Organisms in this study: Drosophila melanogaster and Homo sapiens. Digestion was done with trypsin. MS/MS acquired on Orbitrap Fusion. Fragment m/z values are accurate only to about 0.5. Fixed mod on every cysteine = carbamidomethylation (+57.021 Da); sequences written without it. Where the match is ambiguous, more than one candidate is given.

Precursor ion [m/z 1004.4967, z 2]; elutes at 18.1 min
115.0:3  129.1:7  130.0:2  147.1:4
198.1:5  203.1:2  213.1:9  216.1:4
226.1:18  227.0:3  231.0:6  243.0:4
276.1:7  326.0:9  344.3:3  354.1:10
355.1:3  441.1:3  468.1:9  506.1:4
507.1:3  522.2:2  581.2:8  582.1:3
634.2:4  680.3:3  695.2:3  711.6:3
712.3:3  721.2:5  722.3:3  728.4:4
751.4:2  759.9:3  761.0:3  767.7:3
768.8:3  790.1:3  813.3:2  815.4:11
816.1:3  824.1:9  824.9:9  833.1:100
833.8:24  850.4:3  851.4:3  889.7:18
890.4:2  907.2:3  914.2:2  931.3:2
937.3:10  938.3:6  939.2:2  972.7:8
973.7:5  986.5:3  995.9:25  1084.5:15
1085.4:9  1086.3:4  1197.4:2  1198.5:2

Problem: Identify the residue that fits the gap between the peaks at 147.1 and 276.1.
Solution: The gap equals 129.0 and corresponds to glutamate (E), which has a residue mass of 129.0.

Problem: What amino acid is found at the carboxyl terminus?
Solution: It is lysine (K).

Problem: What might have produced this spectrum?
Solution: {"ETLPQQNIFSESKTEEK": "99%"}

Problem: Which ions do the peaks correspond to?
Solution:
y1-H2O	129.1
y1	147.1
a2	203.1
b2-H2O	213.1
b2	231.0
y2	276.1
b3-H2O	326.0
b4	441.1
y4	506.1
y5	634.2
b6-NH3	680.3
y6	721.2
y14-H2O^2	824.1
y14^2	833.1
y7	850.4
y15^2	889.7
y8	937.3
y8 iso1	938.3
y9	1084.5
y9 iso1	1085.4